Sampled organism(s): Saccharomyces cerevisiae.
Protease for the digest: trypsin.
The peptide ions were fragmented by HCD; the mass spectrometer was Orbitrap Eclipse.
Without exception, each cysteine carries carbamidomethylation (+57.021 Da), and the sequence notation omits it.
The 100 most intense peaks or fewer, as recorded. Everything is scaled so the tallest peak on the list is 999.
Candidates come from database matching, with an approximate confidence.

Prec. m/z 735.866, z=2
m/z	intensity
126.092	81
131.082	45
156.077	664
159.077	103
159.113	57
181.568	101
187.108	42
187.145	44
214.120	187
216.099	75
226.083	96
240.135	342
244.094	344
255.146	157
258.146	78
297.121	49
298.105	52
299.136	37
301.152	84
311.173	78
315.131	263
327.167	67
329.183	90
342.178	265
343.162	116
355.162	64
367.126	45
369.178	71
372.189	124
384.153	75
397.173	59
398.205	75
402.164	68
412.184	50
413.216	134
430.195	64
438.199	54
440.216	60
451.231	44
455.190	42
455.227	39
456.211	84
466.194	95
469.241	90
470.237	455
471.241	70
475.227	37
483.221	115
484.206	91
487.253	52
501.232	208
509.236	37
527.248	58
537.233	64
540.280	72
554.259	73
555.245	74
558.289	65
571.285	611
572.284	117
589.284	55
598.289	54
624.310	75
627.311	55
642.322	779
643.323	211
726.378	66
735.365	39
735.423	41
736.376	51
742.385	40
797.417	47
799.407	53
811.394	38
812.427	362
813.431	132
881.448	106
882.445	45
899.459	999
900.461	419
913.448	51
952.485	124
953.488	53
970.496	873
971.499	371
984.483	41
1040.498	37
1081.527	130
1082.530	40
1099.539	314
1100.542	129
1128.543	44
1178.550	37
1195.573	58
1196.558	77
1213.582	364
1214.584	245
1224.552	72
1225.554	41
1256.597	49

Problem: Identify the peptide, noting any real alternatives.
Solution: ASVNEASK(+42.01)ATGASVH
ID confidence: 99%

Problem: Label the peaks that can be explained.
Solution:
899.459 → y9
970.496 → y10
642.322 → y7
156.077 → y1
571.285 → y6
470.237 → y5
900.461 → y9 iso1
971.499 → y10 iso1
1213.582 → y12
812.427 → y8
244.094 → internal NE
240.135 → b3-18
1099.539 → y11
342.178 → y3
315.131 → internal NEA
1214.584 → y12 iso1
643.323 → y7 iso1
501.232 → b5
214.120 → internal VN
255.146 → y2
413.216 → y4
813.431 → y8 iso1
1081.527 → y11-18
1100.542 → y11 iso1
952.485 → y10-18
372.189 → b4
572.284 → y6 iso1
343.162 → internal VNE
483.221 → b5-18
881.448 → y9-18
159.077 → b2
226.083 → internal NE-18
484.206 → b5-17
329.183 → internal ASK(+42.01)
301.152 → internal SVN
126.092 → K(ac)-17 immonium
258.146 → b3
311.173 → internal ASK(+42.01)-18
1196.558 → y12-17
216.099 → internal GAS
624.310 → y7-18
398.205 → y8-17^2+
555.245 → b6-17
554.259 → b6-18
471.241 → y5 iso1
402.164 → internal NEAS
430.195 → internal SVNE
355.162 → b4-17
1195.573 → y12-18
159.113 → internal SV-28
598.289 → y12-18^2+
953.488 → y10-18 iso1
297.121 → internal NEA-18
882.445 → y9-18 iso1
131.082 → a2
187.108 → internal SV
1082.530 → y11-18 iso1
811.394 → b8-18
1040.498 → b11-18

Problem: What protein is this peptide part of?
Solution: Protein YOP1 (YOP1, Q12402), residues 166 to 180.

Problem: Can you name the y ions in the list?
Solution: y1, y2, y3, y4, y5, y6, y7, y8, y9, y10, y11 and y12.

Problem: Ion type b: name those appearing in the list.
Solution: b2, b3, b4 and b5.